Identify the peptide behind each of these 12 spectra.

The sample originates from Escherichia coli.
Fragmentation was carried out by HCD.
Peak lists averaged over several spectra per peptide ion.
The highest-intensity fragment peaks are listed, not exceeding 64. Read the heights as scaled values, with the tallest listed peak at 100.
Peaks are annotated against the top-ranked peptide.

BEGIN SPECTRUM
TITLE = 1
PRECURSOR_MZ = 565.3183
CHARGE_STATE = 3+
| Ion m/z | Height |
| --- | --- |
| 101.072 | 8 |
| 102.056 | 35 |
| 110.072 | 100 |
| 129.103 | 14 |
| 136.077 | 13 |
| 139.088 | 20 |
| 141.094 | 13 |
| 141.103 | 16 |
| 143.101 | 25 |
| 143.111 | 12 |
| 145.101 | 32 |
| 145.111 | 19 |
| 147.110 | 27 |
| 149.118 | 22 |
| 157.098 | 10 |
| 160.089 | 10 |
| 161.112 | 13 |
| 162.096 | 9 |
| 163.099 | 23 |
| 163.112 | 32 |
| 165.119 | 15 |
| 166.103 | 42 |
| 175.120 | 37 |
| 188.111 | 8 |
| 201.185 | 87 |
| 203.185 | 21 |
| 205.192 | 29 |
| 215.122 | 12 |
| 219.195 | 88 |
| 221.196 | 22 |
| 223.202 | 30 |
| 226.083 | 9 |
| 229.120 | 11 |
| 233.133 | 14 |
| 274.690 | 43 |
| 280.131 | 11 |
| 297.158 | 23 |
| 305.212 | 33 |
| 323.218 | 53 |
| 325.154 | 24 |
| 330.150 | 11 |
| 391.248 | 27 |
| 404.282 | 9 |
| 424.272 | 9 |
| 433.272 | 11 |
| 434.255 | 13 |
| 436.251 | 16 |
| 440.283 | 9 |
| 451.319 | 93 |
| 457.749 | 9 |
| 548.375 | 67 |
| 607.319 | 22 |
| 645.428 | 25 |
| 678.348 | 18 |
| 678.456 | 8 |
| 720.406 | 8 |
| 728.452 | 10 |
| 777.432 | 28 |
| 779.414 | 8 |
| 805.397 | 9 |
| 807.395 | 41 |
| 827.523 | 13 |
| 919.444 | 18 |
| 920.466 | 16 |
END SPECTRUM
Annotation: 451.319 -> y(1), 548.375 -> y(2), 274.690 -> y(2) 2+, 645.428 -> y(3), 323.218 -> y(3) 2+, 436.251 -> b(1), 607.319 -> b(3), 678.348 -> b(4), 807.395 -> b(5), 920.466 -> b(6), 779.414 -> a(5), 102.056 -> imm E, 305.212 -> tag ion
Shortlist:
1) [iTRAQ8plex]-MGNAEIEPPK[iTRAQ8plex] | secure, 99%

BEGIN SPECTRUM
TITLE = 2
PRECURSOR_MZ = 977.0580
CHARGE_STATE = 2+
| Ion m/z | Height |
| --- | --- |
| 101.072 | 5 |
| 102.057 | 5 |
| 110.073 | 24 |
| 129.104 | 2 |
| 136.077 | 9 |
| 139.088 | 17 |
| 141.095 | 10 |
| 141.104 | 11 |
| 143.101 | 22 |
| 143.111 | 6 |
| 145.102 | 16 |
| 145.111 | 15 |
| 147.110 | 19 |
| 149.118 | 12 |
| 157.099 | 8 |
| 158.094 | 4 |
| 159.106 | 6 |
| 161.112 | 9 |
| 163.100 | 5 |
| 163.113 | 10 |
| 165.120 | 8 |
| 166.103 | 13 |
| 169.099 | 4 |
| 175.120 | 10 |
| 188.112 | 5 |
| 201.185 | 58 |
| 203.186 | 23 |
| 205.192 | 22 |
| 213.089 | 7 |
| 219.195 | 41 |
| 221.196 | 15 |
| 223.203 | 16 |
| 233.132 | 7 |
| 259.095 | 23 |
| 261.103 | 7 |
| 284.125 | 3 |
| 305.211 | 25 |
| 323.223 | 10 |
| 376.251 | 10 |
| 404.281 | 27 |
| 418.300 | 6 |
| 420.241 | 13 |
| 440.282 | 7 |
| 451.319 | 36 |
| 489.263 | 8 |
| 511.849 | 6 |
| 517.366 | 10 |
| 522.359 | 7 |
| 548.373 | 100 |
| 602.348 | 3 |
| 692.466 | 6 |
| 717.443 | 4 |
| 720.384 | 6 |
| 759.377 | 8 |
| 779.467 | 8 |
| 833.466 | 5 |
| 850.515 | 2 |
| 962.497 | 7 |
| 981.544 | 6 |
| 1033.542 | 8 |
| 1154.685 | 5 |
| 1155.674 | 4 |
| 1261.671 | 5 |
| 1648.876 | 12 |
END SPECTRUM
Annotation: 451.319 -> y(1), 522.359 -> y(2), 404.281 -> b(1), 517.366 -> b(2), 779.467 -> b(4), 850.515 -> b(5), 981.544 -> b(6), 102.057 -> imm E, 110.073 -> imm H, 305.211 -> tag ion
Shortlist:
1) [iTRAQ8plex]-VIFDAMHALEAK[iTRAQ8plex] | probable, 90%

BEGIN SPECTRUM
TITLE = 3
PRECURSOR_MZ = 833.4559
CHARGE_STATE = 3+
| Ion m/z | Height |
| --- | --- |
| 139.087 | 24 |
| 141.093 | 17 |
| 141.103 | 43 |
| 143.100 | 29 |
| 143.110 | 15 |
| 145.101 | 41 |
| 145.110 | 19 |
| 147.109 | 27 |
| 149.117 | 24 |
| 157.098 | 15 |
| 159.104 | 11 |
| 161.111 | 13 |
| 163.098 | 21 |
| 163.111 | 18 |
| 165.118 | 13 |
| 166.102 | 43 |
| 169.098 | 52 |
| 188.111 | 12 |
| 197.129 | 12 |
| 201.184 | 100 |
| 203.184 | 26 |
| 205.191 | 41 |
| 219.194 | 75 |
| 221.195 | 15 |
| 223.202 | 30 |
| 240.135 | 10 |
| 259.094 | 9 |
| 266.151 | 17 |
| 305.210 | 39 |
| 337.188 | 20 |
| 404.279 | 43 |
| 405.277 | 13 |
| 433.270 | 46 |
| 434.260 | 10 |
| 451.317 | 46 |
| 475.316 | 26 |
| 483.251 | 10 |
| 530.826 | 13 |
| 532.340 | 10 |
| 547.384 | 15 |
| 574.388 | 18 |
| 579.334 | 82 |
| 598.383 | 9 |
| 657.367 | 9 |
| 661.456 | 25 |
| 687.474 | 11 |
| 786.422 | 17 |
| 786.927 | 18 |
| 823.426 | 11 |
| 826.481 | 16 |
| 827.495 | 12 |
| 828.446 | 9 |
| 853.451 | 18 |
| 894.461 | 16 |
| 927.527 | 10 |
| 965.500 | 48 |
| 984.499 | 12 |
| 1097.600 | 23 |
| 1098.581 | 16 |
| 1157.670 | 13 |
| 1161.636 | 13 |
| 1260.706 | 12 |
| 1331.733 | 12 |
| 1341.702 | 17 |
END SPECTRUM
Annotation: 451.317 -> y(1), 598.383 -> y(2), 826.481 -> y(4), 927.527 -> y(5), 1341.702 -> y(9), 433.270 -> b(1), 532.340 -> b(2), 1157.670 -> b(8), 579.334 -> b(8) 2+, 786.422 -> b(12) 2+, 405.277 -> a(1), 305.210 -> tag ion, 786.927 -> b(12) 2+ M+1, 827.495 -> y(4) M+1
Shortlist:
1) [iTRAQ8plex]-QVTGVRPN[Deamidated]GLEDTPMFK[iTRAQ8plex] | probable, 90%

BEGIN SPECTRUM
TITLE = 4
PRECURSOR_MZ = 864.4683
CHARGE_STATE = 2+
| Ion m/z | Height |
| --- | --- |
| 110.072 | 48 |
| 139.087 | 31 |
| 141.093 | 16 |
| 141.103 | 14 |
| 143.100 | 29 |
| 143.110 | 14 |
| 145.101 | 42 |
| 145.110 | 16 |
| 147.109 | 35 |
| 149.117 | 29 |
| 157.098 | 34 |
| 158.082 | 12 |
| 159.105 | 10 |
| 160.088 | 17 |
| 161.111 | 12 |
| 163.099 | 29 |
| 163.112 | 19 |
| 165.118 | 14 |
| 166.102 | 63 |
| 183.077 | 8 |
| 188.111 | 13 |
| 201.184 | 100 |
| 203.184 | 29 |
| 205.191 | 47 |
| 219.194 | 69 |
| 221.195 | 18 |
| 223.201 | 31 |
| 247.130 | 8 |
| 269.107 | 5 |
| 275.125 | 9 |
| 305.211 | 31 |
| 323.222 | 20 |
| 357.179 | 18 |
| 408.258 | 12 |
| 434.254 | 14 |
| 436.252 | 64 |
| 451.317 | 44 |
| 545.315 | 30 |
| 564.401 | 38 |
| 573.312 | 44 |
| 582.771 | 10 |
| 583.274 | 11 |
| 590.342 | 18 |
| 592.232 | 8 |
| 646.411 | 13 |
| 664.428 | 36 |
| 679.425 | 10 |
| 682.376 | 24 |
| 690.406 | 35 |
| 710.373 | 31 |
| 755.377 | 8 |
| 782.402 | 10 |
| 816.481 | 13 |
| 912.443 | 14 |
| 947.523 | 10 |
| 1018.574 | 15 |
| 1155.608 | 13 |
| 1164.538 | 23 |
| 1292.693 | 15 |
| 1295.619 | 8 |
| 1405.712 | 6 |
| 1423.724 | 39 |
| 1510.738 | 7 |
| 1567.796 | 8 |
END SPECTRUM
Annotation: 451.317 -> y(1), 564.401 -> y(2), 679.425 -> y(3), 816.481 -> y(4), 947.523 -> y(5), 1018.574 -> y(6), 1155.608 -> y(7), 1292.693 -> y(8), 436.252 -> b(1), 573.312 -> b(2), 710.373 -> b(3), 912.443 -> b(5), 1164.538 -> b(7), 582.771 -> b(7) 2+, 408.258 -> a(1), 545.315 -> a(2), 682.376 -> a(3), 110.072 -> imm H, 305.211 -> tag ion, 583.274 -> b(7) 2+ M+1
Shortlist:
1) [iTRAQ8plex]-MHHAMHDLK[iTRAQ8plex] | secure, 99%

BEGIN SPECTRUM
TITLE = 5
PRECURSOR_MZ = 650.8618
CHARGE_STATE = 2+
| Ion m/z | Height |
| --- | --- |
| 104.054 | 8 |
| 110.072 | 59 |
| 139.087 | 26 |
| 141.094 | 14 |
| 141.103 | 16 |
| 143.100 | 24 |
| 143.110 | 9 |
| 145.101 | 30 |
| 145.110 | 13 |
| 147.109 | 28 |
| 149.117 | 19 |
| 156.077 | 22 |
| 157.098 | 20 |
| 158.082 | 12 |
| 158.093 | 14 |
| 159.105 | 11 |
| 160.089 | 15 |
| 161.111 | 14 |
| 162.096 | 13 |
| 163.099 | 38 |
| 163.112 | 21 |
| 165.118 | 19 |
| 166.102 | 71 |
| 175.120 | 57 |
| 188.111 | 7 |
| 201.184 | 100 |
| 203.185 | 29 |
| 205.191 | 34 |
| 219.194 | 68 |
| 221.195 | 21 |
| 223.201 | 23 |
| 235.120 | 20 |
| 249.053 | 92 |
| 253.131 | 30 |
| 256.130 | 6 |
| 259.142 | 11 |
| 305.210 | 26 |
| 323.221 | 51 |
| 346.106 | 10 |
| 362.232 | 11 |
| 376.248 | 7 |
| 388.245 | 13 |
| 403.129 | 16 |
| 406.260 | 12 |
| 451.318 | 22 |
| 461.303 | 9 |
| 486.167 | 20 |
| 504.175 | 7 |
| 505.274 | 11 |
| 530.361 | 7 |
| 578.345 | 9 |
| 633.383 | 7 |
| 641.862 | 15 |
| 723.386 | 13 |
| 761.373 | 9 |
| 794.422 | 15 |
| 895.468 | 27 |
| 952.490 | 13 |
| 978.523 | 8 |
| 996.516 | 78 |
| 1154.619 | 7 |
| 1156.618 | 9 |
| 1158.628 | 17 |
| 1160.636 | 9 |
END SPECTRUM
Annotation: 175.120 -> y(1), 505.274 -> y(5), 723.386 -> y(7), 794.422 -> y(8), 895.468 -> y(9), 406.260 -> b(1), 578.345 -> b(3), 158.093 -> y(1)-NH3, 259.142 -> y(2)-NH3, 641.862 -> prec-H2O 2+, 305.210 -> tag ion
Shortlist:
1) [iTRAQ8plex]-TTAAFGTATR | probable, 90%

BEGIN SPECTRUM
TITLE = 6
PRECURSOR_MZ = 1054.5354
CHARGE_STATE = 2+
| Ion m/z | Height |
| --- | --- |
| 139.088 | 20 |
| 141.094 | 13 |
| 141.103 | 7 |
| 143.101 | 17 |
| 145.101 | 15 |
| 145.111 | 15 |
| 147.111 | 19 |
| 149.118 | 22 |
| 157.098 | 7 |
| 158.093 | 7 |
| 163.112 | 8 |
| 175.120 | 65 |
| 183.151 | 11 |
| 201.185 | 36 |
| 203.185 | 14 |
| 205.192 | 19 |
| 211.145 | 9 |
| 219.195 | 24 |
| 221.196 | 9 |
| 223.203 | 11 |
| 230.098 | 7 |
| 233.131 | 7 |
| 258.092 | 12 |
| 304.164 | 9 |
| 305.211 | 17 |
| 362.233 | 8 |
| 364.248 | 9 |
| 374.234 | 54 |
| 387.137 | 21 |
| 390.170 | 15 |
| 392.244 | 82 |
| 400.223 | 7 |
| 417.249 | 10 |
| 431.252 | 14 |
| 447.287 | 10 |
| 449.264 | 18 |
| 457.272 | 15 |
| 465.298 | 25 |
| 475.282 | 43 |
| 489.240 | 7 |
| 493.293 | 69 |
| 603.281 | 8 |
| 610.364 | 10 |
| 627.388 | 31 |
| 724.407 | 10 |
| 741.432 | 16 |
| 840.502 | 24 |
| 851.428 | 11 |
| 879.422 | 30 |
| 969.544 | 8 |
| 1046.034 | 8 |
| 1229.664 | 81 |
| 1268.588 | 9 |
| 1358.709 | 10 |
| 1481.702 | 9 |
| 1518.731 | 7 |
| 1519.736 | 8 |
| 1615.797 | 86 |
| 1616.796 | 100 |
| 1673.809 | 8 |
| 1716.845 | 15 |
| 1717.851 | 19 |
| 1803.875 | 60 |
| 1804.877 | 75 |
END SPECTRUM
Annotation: 175.120 -> y(1), 304.164 -> y(2), 417.249 -> y(3), 627.388 -> y(5), 741.432 -> y(6), 840.502 -> y(7), 969.544 -> y(8), 1229.664 -> y(10), 1358.709 -> y(11), 1518.731 -> y(12), 1615.797 -> y(13), 1716.845 -> y(14), 392.244 -> b(1), 493.293 -> b(2), 879.422 -> b(5), 1268.588 -> b(8), 1481.702 -> b(10), 158.093 -> y(1)-NH3, 400.223 -> y(3)-NH3, 610.364 -> y(5)-NH3, 724.407 -> y(6)-NH3, 475.282 -> b(2)-H2O, 465.298 -> a(2), 851.428 -> a(5), 1046.034 -> prec-NH3 2+, 183.151 -> int. PI-CO, 211.145 -> int. PI, 230.098 -> int. PC[Carbamidomethyl]-CO, 258.092 -> int. PC[Carbamidomethyl], 387.137 -> int. PC[Carbamidomethyl]E, 390.170 -> int. EPY, 489.240 -> int. PYEV, 603.281 -> int. PYEVN, 305.211 -> tag ion, 1519.736 -> y(12) M+1, 1616.796 -> y(13) M+1, 1717.851 -> y(14) M+1
Shortlist:
1) [iTRAQ8plex]-STPC[Carbamidomethyl]EPYEVNPILER | secure, 99%

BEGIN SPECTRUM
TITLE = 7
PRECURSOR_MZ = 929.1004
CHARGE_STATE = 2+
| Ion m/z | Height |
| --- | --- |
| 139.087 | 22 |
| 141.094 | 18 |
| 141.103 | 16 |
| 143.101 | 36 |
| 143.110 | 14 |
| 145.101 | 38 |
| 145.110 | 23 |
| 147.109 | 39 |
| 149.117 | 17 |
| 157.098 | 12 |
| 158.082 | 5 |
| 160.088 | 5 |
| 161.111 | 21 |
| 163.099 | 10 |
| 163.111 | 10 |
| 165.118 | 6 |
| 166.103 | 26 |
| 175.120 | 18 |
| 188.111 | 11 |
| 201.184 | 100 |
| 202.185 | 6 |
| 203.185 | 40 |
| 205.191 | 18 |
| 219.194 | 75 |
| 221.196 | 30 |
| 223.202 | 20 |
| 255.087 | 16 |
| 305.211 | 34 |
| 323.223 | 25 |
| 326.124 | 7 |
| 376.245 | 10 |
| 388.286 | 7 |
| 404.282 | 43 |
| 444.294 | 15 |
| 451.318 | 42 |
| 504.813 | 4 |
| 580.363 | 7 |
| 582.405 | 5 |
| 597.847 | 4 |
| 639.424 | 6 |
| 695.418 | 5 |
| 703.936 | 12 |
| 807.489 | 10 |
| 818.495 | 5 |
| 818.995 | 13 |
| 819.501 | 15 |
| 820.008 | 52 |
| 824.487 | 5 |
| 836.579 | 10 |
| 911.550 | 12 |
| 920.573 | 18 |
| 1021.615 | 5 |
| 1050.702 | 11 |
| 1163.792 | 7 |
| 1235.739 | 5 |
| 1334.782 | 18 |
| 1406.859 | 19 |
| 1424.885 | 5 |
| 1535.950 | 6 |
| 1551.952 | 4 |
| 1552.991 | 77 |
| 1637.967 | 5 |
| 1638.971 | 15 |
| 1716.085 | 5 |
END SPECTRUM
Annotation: 451.318 -> y(1), 580.363 -> y(2), 807.489 -> y(4), 920.573 -> y(5), 1021.615 -> y(6), 404.282 -> b(1), 836.579 -> b(2), 1050.702 -> b(4), 1163.792 -> b(5), 582.405 -> b(5) 2+, 639.424 -> b(6) 2+, 1406.859 -> b(7), 703.936 -> b(7) 2+, 695.418 -> b(7)-NH3 2+, 305.211 -> tag ion
Shortlist:
1) [iTRAQ8plex]-VK[iTRAQ8plex]TLLNEK[iTRAQ8plex] | secure, 99%

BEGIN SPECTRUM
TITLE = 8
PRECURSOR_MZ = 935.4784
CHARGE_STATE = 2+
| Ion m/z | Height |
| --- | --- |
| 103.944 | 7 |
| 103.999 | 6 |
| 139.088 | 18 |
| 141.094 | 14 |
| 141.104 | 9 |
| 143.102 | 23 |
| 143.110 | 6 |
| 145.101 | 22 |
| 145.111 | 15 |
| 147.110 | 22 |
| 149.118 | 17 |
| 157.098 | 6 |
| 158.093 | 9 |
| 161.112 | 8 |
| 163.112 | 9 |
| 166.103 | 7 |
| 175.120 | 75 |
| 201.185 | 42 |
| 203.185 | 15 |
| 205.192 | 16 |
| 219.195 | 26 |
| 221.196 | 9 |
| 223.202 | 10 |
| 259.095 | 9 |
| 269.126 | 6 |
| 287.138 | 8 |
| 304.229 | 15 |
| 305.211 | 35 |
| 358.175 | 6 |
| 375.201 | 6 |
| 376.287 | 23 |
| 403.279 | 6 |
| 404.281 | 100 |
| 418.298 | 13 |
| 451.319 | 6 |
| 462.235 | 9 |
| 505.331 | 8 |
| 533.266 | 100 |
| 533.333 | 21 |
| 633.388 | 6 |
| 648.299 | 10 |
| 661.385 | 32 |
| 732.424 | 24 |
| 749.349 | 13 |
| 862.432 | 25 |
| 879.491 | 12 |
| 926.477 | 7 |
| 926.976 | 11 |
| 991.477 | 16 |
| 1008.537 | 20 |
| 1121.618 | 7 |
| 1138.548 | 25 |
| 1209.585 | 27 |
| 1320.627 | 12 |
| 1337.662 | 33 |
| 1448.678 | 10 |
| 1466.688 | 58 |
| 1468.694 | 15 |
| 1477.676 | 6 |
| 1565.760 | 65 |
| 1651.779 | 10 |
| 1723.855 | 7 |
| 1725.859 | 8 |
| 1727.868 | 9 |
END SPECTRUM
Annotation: 175.120 -> y(1), 375.201 -> y(3), 462.235 -> y(4), 533.266 -> y(5), 648.299 -> y(6), 749.349 -> y(7), 862.432 -> y(8), 991.477 -> y(9), 1138.548 -> y(10), 1209.585 -> y(11), 1466.688 -> y(13), 404.281 -> b(1), 533.333 -> b(2), 661.385 -> b(3), 732.424 -> b(4), 879.491 -> b(5), 1008.537 -> b(6), 1121.618 -> b(7), 158.093 -> y(1)-NH3, 287.138 -> y(2)-NH3, 358.175 -> y(3)-NH3, 1448.678 -> y(13)-H2O, 376.287 -> a(1), 505.331 -> a(2), 633.388 -> a(3), 926.477 -> prec-H2O 2+, 926.976 -> prec-NH3 2+, 305.211 -> tag ion
Shortlist:
1) [iTRAQ8plex]-VEQAFELTDASAER | secure, 99%

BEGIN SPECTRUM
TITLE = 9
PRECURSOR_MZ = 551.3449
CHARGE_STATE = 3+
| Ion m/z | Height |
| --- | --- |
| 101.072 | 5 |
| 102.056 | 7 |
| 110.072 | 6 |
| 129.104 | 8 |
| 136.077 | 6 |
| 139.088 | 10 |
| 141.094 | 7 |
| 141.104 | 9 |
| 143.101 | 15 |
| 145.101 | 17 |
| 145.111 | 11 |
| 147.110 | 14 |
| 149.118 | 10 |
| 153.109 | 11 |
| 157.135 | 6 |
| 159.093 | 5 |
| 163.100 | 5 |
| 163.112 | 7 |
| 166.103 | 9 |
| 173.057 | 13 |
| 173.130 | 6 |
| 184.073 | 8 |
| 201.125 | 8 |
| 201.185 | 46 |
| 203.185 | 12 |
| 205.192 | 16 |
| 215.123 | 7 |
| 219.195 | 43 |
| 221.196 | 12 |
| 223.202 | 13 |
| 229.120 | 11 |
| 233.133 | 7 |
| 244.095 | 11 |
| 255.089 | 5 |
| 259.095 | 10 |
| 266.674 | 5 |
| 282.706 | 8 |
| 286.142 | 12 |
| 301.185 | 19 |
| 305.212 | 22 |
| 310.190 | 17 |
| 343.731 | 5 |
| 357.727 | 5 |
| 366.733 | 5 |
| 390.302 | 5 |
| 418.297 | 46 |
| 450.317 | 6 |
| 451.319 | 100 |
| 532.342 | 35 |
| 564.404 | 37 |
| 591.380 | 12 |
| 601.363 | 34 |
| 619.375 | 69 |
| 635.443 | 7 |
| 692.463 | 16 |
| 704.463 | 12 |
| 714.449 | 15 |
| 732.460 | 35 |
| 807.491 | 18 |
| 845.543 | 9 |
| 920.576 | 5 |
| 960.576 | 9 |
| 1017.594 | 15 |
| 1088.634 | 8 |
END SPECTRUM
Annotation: 451.319 -> y(1), 564.404 -> y(2), 282.706 -> y(2) 2+, 635.443 -> y(3), 692.463 -> y(4), 807.491 -> y(5), 920.576 -> y(6), 418.297 -> b(1), 532.342 -> b(2), 619.375 -> b(3), 732.460 -> b(4), 845.543 -> b(5), 960.576 -> b(6), 1017.594 -> b(7), 1088.634 -> b(8), 601.363 -> b(3)-H2O, 714.449 -> b(4)-H2O, 390.302 -> a(1), 591.380 -> a(3), 704.463 -> a(4), 173.057 -> int. DG, 173.130 -> int. SL-CO, 201.125 -> int. SL, 229.120 -> int. LD, 244.095 -> int. DGA, 286.142 -> int. LDG, 305.212 -> tag ion
Shortlist:
1) [iTRAQ8plex]-LNSLLDGALK[iTRAQ8plex] | secure, 99%

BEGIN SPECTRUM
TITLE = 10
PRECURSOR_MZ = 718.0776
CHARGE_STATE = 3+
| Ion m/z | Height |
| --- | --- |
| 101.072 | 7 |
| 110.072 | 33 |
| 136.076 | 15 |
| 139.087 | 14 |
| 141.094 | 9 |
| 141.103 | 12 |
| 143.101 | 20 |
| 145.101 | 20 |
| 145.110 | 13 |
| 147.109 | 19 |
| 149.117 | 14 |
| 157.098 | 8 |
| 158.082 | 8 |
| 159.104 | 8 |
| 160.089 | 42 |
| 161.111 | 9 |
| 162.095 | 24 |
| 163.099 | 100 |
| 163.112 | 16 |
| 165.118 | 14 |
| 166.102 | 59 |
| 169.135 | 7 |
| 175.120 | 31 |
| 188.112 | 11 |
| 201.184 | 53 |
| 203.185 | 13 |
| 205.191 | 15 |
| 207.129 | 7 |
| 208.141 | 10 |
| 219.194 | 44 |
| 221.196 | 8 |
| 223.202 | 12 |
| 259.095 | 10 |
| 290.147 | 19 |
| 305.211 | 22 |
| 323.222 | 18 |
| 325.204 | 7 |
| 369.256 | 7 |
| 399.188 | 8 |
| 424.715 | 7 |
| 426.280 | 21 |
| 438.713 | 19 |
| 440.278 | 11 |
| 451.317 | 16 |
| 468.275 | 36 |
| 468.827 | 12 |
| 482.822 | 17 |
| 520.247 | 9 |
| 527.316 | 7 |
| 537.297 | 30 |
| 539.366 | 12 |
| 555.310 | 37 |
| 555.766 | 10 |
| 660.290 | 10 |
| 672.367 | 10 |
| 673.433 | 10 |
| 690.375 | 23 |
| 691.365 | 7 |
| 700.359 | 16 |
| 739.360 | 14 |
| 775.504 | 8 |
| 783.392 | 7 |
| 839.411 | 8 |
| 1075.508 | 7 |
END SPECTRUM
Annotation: 175.120 -> y(1), 290.147 -> y(2), 660.290 -> y(6), 1075.508 -> y(10), 369.256 -> b(1) 2+, 426.280 -> b(2) 2+, 482.822 -> b(3) 2+, 539.366 -> b(4) 2+, 101.072 -> imm Q, 305.211 -> tag ion
Shortlist:
1) [iTRAQ8plex]-K[iTRAQ8plex]NIILSSQPGTDDR | probable, 90%

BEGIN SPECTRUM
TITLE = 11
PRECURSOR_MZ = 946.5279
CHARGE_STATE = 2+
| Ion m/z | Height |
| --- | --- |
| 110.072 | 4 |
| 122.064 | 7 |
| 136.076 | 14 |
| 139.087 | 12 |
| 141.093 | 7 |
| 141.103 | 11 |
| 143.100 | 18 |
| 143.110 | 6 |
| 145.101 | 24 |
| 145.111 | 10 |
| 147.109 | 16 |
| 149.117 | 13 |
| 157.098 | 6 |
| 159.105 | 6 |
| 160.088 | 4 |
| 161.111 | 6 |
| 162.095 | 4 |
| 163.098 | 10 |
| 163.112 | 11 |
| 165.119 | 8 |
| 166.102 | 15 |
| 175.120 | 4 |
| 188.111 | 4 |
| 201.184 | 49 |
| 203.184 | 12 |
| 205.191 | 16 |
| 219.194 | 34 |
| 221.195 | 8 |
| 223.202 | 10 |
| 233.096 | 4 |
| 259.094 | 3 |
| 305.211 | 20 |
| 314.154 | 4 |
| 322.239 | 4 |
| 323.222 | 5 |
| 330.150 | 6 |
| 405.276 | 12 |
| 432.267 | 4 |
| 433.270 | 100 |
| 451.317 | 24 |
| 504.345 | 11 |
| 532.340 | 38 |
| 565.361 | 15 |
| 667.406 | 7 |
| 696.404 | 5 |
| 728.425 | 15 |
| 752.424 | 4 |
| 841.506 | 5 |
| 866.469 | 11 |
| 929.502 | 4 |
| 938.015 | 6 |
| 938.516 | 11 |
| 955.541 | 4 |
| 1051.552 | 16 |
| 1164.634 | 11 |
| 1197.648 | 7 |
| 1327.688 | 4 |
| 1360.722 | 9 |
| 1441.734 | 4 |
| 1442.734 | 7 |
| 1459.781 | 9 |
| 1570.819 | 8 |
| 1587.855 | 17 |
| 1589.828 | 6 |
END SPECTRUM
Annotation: 451.317 -> y(1), 565.361 -> y(2), 728.425 -> y(3), 841.506 -> y(4), 955.541 -> y(5), 1197.648 -> y(8), 1360.722 -> y(9), 1459.781 -> y(10), 433.270 -> b(1), 532.340 -> b(2), 752.424 -> b(4), 866.469 -> b(5), 1051.552 -> b(7), 1164.634 -> b(8), 1327.688 -> b(9), 1441.734 -> b(10), 938.516 -> y(5)-NH3, 1442.734 -> y(10)-NH3, 405.276 -> a(1), 504.345 -> a(2), 667.406 -> a(3), 938.015 -> prec-NH3 2+, 136.076 -> imm Y, 305.211 -> tag ion
Shortlist:
1) [iTRAQ8plex]-QVYGNANLYNK[iTRAQ8plex] | secure, 99%

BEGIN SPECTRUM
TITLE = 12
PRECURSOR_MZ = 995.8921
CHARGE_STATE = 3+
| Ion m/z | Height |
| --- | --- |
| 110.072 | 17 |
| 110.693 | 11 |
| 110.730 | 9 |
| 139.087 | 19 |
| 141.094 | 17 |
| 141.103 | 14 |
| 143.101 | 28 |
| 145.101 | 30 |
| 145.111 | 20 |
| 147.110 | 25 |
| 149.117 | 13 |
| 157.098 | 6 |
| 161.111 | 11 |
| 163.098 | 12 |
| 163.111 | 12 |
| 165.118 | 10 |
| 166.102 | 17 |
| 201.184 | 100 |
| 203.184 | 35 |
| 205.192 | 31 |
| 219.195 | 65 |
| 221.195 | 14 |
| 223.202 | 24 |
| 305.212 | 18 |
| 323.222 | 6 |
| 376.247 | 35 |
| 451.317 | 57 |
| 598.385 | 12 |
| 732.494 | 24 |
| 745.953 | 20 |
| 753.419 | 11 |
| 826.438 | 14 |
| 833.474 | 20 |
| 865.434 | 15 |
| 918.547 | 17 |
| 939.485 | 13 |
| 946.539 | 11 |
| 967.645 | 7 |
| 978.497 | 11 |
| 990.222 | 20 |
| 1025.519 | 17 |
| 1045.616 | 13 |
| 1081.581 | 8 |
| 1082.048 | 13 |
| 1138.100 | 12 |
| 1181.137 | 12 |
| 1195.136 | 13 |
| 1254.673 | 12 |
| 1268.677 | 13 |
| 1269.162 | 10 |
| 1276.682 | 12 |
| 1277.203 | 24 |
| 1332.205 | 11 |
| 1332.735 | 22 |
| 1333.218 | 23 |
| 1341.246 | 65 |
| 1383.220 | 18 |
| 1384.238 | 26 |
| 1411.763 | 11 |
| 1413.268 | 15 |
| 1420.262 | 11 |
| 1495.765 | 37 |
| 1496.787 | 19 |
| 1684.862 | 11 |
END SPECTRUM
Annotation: 451.317 -> y(1), 598.385 -> y(2), 745.953 -> y(10) 2+, 753.419 -> b(3), 939.485 -> b(5), 1495.765 -> b(10), 826.438 -> b(11) 2+, 1138.100 -> b(17) 2+, 1254.673 -> y(19)-NH3 2+, 1276.682 -> b(8)-NH3, 990.222 -> prec-NH3 3+, 305.212 -> tag ion, 1496.787 -> b(10) M+1
Shortlist:
1) [iTRAQ8plex]-RYEGEIIQSDRPGENILLFK[iTRAQ8plex] | probable, 90%